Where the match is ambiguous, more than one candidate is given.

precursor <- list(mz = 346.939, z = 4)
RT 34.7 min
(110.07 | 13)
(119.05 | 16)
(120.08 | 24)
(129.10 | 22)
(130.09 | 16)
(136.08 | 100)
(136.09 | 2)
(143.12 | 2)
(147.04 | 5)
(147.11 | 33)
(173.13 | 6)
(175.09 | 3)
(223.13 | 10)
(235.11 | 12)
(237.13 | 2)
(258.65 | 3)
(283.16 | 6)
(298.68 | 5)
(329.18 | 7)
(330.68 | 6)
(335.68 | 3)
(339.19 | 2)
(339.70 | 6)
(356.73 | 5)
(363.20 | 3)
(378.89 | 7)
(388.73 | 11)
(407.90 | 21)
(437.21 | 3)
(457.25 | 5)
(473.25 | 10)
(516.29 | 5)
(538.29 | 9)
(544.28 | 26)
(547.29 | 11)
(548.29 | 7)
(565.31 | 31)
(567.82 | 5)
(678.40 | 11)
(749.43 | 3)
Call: YSSRAAALFRDK
Confidence: 99%
PTMs: none
Molecular formula: C61H97N19O18
Calculated monoisotopic mass: 1383.7259 Da
Intensity explained: 63%
Bonds covered: 6 of 11
Protein match: ADP-ribosylation factor GTPase-activating protein 1 (Arfgap1, Q9EPJ9)
What each peak is:
Imm-F: 120.08
y1-H2O: 129.10
y1-NH3: 130.09
Imm-Y: 136.08
y1: 147.11
y4++: 283.16
y5++: 339.70
y10+++: 378.89
y11+++: 407.90
y4-H2O: 547.29
y4-NH3: 548.29
y4: 565.31
y10++: 567.82
y5: 678.40
y6: 749.43

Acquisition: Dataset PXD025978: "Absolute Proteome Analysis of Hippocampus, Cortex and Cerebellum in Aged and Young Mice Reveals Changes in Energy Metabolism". Sample from Mus musculus. Cleaved with trypsin. Fragmentation by HCD; spectra measured on Q Exactive HF.